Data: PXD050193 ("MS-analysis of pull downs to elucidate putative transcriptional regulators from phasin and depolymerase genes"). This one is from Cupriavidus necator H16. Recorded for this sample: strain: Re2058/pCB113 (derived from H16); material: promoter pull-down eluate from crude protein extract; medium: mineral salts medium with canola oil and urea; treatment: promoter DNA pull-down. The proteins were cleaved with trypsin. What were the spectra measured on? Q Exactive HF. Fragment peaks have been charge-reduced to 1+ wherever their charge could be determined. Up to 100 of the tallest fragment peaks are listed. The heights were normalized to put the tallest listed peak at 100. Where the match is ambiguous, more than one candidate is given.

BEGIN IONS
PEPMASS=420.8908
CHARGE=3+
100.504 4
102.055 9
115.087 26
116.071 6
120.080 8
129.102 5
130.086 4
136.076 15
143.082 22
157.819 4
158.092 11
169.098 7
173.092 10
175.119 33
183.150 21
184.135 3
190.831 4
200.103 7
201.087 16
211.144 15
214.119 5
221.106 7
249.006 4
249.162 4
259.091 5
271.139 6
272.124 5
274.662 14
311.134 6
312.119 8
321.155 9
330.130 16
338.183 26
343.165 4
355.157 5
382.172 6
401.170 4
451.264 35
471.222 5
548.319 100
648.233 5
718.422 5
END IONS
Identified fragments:
y1: 175.119
y2: 338.183
y3: 451.264
y4: 548.319
y4²⁺: 274.662
y6: 718.422
b2: 143.082
b3: 214.119
b4: 343.165
y1-NH3: 158.092
y2-NH3: 321.155
a2: 115.087
int. AE-CO: 173.092
int. LP-CO: 183.150
int. AE: 201.087
int. LP: 211.144
int. EE: 259.091
int. AAE: 272.124
int. AEE-H2O: 312.119
int. AEE: 330.130
int. AAEE: 401.170
imm E: 102.055
imm Y: 136.076
Best hit: AAAEEAGLPLYR (0.99)
Modified residues: none | Molecular formula: C56H89N15O18 | Monoisotopic mass: 1259.6510 Da | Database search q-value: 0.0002 | Taxon: Cupriavidus necator | Order taken from the database: E5-A6, G7-L8